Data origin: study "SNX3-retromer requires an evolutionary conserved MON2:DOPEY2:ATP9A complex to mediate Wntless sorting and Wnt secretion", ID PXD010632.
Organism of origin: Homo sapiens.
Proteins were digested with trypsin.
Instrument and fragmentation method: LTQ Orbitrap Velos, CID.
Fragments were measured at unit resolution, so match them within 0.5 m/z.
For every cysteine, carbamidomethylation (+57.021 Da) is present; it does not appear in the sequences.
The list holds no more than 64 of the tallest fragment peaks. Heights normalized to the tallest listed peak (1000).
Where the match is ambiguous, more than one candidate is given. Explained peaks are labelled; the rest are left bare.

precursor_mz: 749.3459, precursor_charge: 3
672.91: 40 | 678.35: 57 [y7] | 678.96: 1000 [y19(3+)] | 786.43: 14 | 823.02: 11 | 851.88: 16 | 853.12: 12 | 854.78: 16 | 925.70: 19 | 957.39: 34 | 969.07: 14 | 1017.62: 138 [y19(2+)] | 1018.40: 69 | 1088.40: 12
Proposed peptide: VIPSFMCQAGDFTNHNGTGGK(+8.01) - high, 90%
Modifications: a heavy SILAC label on K21 | Molecular formula: C89[13C]6H144N26[15N]2O31S2 | Theoretical neutral mass: 2245.0136 Da | Precursor error: +1.0 ppm | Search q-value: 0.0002 | Protein's organism: Homo sapiens | Precursor neutral mass: 2245.016 Da | Order not shown by the fragments: V1-I2, P3-N14, H15-K21